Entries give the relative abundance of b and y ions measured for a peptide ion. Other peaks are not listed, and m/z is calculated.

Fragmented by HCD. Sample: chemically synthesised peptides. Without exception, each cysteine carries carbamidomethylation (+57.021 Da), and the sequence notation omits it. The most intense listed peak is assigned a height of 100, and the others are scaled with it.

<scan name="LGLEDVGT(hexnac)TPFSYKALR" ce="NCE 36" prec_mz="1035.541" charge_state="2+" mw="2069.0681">
<peak_mz>171.113 175.119 284.197 288.203 359.240 413.239 487.335 491.279 528.266 541.803 627.335 650.398 684.356 737.430 884.499 981.552 1082.599 1386.726 1443.748 1542.816</peak_mz>
<abundance>16 10 15 5 12 10 10 8 20 3 4 9 1 10 5 100 33 2 9 2</abundance>
<ion>"b2" "y1" "b3" "y2" "y3" "b4" "y4" "y8++" "b5" "y9++" "b6" "y5" "b7" "y6" "y7" "y8" "y9" "y10" "y11" "y12"</ion>
</scan>

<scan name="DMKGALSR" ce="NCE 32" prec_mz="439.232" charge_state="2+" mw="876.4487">
<peak_mz>175.119 247.075 262.151 316.198 375.235 381.718 432.191 446.272 503.294 631.389</peak_mz>
<abundance>14 2 3 25 6 10 2 9 100 32</abundance>
<ion>"y1" "b2" "y2" "y6++" "y3" "y7++" "b4" "y4" "y5" "y6"</ion>
</scan>

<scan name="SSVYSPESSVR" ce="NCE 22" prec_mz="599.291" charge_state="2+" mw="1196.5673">
<peak_mz>175.071 175.119 274.140 337.677 361.219 381.193 437.203 448.251 462.725 512.259 524.235 555.775 577.294 674.347 761.379 924.442 1023.511</peak_mz>
<abundance>10 2 35 7 2 5 20 3 7 24 18 3 2 100 94 95 9</abundance>
<ion>"b2" "y1" "b3" "y6++" "y3" "y7++" "b4" "y4" "y8++" "y9++" "b5" "y10++" "y5" "y6" "y7" "y8" "y9"</ion>
</scan>

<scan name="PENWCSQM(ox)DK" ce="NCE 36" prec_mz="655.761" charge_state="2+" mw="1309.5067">
<peak_mz>147.113 227.103 262.140 341.146 409.175 527.225 537.234 607.234 624.266 774.288 784.296 970.376 1084.419 1213.461</peak_mz>
<abundance>19 100 21 71 31 10 8 2 38 2 41 21 22 10</abundance>
<ion>"y1" "b2" "y2" "b3" "y3" "b4" "y4" "y9++" "y5" "b6" "y6" "y7" "y8" "y9"</ion>
</scan>

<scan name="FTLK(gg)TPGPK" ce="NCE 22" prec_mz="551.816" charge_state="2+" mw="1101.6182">
<peak_mz>147.113 244.166 249.123 301.187 362.207 371.216 398.240 427.758 478.282 499.287 604.345 705.393 741.425 802.446 854.509 859.467 955.557</peak_mz>
<abundance>4 3 44 3 3 3 39 100 50 54 33 21 66 2 72 3 15</abundance>
<ion>"y1" "y2" "b2" "y3" "b3" "y6++" "y4" "y7++" "y8++" "y5" "b4" "b5" "y6" "b6" "y7" "b7" "y8"</ion>
</scan>

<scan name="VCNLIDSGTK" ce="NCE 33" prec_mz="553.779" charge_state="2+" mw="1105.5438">
<peak_mz>147.113 248.160 260.106 305.182 374.149 392.214 487.233 504.245 507.241 620.325 733.409 847.452 960.445 1007.483</peak_mz>
<abundance>18 4 49 9 17 46 8 15 50 62 40 100 3 36</abundance>
<ion>"y1" "y2" "b2" "y3" "b3" "y4" "b4" "y9++" "y5" "y6" "y7" "y8" "b9" "y9"</ion>
</scan>

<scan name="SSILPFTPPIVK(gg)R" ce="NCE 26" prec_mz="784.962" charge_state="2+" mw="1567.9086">
<peak_mz>175.119 288.155 401.239 412.261 462.785 498.292 516.325 584.846 641.388 645.361 726.462 746.408 823.515 924.562 1071.631 1168.684 1281.768</peak_mz>
<abundance>1 38 19 7 3 2 2 70 18 2 2 10 55 13 7 100 2</abundance>
<ion>"y1" "b3" "b4" "y6++" "y7++" "b5" "y3" "y9++" "y10++" "b6" "y5" "b7" "y6" "y7" "y8" "y9" "y10"</ion>
</scan>

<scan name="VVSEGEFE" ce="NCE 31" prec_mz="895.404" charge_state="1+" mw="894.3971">
<peak_mz>148.060 199.144 286.176 295.129 415.219 424.171 472.240 481.193 601.283 697.268</peak_mz>
<abundance>15 41 23 100 7 7 12 7 21 16</abundance>
<ion>"y1" "b2" "b3" "y2" "b4" "y3" "b5" "y4" "b6" "y6"</ion>
</scan>

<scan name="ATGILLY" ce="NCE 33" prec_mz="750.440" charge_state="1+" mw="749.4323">
<peak_mz>173.092 182.081 230.114 295.165 343.198 408.249 456.282 569.366</peak_mz>
<abundance>11 6 16 15 100 6 70 11</abundance>
<ion>"b2" "y1" "b3" "y2" "b4" "y3" "b5" "b6"</ion>
</scan>

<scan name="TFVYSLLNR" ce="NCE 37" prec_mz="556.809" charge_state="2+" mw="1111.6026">
<peak_mz>175.119 249.123 289.162 348.192 402.246 515.330 602.362 765.425 864.494 1011.562</peak_mz>
<abundance>22 92 7 9 17 18 58 100 92 3</abundance>
<ion>"y1" "b2" "y2" "b3" "y3" "y4" "y5" "y6" "y7" "y8"</ion>
</scan>

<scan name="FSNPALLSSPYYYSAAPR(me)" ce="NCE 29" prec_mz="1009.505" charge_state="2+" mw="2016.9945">
<peak_mz>286.187 349.151 357.224 446.203 515.294 517.241 630.325 678.357 743.409 830.441 835.433 1101.536 1188.568 1275.600 1388.684 1501.769</peak_mz>
<abundance>6 5 4 3 4 7 17 5 4 4 18 91 53 100 48 19</abundance>
<ion>"y2" "b3" "y3" "b4" "y5" "b5" "b6" "y6" "b7" "b8" "y15++" "y9" "y10" "y11" "y12" "y13"</ion>
</scan>